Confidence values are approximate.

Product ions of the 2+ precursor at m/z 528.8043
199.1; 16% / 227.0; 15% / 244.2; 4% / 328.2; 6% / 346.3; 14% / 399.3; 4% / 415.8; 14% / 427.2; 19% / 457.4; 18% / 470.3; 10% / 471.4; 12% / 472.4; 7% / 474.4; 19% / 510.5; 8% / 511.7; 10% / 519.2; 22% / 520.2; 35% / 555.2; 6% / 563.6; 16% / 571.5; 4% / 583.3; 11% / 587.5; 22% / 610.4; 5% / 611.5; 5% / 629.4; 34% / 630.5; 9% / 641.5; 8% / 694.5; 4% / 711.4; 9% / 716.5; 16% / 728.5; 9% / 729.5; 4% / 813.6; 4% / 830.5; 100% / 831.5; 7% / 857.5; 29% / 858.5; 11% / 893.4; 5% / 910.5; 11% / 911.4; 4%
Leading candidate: LLNEIQAQK
Confidence: confident, 99%
PTMs: none
Bond coverage: 6 of 8
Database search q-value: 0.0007
Measured neutral mass: 1055.594 Da
Stretches of unproven order: A7-Q8
What each peak is: 199.1 [a2]; 328.2 [y3-H2O]; 346.3 [y3]; 415.8 [y7²⁺]; 470.3 [b4]; 474.4 [y4]; 520.2 [precursor-H2O²⁺]; 583.3 [b5]; 587.5 [y5]; 694.5 [b6-NH3]; 711.4 [b6]; 716.5 [y6]; 813.6 [y7-NH3]; 830.5 [y7]; 831.5 [y7 iso1]; 893.4 [b8-NH3]; 910.5 [b8]; 911.4 [b8 iso1]

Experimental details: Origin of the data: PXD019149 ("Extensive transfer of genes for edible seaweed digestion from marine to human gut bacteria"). Sample source (organism): Bacteroides thetaiotaomicron. Digested with trypsin. Peptides were fragmented with CID and the spectra were recorded on LTQ Orbitrap Classic. Fragment masses are of low resolution, good to about 0.5 m/z.